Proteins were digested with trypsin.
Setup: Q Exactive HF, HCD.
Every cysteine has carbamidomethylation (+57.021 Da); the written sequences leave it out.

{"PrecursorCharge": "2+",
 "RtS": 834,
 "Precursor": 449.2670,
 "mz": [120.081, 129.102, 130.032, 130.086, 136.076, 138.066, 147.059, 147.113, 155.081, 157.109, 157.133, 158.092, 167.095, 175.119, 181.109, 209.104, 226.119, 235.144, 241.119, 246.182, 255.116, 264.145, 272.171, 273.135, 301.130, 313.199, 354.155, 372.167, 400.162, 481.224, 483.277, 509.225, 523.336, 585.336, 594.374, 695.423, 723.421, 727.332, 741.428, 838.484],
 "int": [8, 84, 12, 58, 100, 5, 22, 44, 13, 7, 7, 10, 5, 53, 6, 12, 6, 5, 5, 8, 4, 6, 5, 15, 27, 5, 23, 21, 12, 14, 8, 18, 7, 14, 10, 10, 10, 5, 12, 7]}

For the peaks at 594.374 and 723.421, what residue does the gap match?
Between the peaks lies a gap of 129.047, matching glutamate (E), for which the residue mass is 129.043.

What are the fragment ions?
y1 +R (175.119) | y5 (585.336) | y7 +GV (741.428) | b3 +RGV (313.199) | b5 +PL (523.336) | b6 +A (594.374) | b7 +E (723.421) | y1-H2O (157.109) | y1-NH3 (158.092) | a7 (695.423)

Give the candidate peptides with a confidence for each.
RGVPLAER
Match confidence: firm
Next best: n/a

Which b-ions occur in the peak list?
b3, b5, b6 and b7.

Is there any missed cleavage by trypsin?
1, located after R1.

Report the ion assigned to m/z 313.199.
The identity of the m/z 313.199 peak is b3: the first 3 residues (RGV), charge 1+.

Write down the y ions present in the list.
y1, y5 and y7.